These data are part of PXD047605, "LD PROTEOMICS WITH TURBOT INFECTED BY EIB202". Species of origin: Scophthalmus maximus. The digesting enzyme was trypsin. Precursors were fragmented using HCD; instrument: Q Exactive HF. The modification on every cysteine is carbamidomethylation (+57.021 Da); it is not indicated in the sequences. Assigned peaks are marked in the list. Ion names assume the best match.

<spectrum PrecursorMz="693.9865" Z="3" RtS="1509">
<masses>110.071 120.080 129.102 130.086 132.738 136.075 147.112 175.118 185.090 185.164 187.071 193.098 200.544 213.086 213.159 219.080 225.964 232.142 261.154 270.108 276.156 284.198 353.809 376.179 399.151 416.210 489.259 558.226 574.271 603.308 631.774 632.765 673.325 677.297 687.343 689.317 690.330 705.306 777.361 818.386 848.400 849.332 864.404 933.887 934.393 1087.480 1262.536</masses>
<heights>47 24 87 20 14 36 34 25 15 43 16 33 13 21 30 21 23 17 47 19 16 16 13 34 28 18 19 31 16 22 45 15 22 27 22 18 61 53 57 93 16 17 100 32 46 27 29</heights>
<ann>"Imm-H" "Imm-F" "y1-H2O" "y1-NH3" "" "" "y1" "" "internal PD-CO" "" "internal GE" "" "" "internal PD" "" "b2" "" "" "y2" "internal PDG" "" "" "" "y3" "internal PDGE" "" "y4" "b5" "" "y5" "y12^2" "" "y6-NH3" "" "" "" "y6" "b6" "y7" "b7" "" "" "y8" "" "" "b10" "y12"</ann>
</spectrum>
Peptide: MSTTHFLPDGESSSNLDNK, probability 90%
Molecular formula: C86H134N24O34S; Bonds covered: 13 of 18; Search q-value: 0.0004; Precursor neutral mass: 2078.938 Da; Residues the ladder does not order: M1-S2, T3-H5, P8-G10